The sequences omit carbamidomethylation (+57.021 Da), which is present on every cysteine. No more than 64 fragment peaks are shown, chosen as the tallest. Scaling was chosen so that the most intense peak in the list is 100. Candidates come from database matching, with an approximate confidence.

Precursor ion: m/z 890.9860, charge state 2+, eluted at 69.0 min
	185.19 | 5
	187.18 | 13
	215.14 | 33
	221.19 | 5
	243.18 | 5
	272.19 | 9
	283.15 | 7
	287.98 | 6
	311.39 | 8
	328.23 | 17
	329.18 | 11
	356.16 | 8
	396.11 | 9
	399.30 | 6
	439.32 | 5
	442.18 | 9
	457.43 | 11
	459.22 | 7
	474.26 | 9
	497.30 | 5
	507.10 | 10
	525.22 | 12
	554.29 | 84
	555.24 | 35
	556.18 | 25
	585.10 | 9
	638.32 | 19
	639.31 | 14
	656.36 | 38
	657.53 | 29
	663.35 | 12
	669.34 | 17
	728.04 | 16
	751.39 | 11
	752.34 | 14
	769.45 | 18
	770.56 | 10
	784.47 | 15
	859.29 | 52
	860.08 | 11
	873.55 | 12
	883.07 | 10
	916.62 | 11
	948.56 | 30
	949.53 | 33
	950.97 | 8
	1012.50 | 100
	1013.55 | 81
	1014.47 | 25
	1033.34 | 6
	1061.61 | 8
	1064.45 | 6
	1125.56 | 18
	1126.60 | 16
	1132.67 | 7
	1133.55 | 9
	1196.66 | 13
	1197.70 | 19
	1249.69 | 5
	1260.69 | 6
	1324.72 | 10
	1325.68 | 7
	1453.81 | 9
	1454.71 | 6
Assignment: TIIEQALPM[Oxidation]VN[Deamidated]GPKPR
How sure: strong
Lower-ranked matches: nothing close
PTMs: oxidation on M9 and deamidation on N11 | Calculated monoisotopic mass: 1779.9553 Da | Precursor error: +1.2 ppm | Explained intensity: 47% | Backbone bonds with an ion: 10 of 15 | Source protein: Vitellogenin 2 (vtg2, Q1MTC4) | Protein positions: 746-761 | Order not fixed by the main ion series: T1-I2, P8-V10, P13-K14, P15-R16
Peaks accounted for: 272.19 y2; 497.30 y4; 554.29 y5; 669.34 y6; 1012.50 y9; 1125.56 y10; 1196.66 y11; 1324.72 y12; 663.35 y12^2+; 1453.81 y13; 215.14 b2; 328.23 b3; 656.36 b6; 769.45 b7; 439.32 b4-18; 638.32 b6-18; 752.34 b7-17; 187.18 a2; 751.39 b7-18 or y7-17; 555.24 y5 M+1; 770.56 b7 M+1; 1126.60 y10 M+1; 1325.68 y12 M+1; 1454.71 y13 M+1

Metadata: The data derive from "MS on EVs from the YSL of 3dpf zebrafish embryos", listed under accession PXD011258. Species of origin: Danio rerio. Protease used: trypsin. Spectra were recorded on LTQ Orbitrap using HCD fragmentation. Fragment masses are of low resolution, good to about 0.5 m/z.